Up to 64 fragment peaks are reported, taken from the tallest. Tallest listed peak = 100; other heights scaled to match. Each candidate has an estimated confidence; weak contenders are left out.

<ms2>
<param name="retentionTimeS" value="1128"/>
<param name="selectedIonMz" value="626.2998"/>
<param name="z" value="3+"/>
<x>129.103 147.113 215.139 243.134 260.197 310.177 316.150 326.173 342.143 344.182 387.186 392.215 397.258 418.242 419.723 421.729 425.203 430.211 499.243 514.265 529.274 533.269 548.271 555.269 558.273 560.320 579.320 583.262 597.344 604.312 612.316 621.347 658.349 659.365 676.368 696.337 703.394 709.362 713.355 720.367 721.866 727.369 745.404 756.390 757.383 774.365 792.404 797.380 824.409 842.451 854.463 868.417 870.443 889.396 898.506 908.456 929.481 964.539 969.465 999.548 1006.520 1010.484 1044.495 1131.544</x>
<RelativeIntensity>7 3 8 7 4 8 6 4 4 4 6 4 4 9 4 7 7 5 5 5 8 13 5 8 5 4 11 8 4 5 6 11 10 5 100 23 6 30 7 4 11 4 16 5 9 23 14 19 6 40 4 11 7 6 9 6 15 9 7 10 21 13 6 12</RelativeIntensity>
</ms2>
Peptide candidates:
  NPFAQSTSDSPANYHLK (confidence 0.99)
Mods: none
Elemental formula: C82H121N23O28
Calculated mass: 1875.8751 Da
Error: +1.3 ppm
Backbone bonds with an ion: 11 of 16
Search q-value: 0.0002
Neutral mass: 1875.878 Da
Residues whose order the peaks leave open: N1-A4, S6-T7, A12-N13
Annotated peaks:
mz,ion
147.113,y1
260.197,y2
397.258,y3
560.320,y4
745.404,y6
842.451,y7
421.729,y7^2+
929.481,y8
1044.495,y9
1131.544,y10
430.211,b4
558.273,b5
129.103,y1-18
342.143,b3-17

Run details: The sample was obtained from Polytomella sp. SAG 198.80. The sample: strain: SAG 198.80; material: cells; medium: HBP medium with butyrate (1 gC/L); time: exponential growth phase. Digestion of the proteins employed trypsin. Instrument = Q Exactive HF.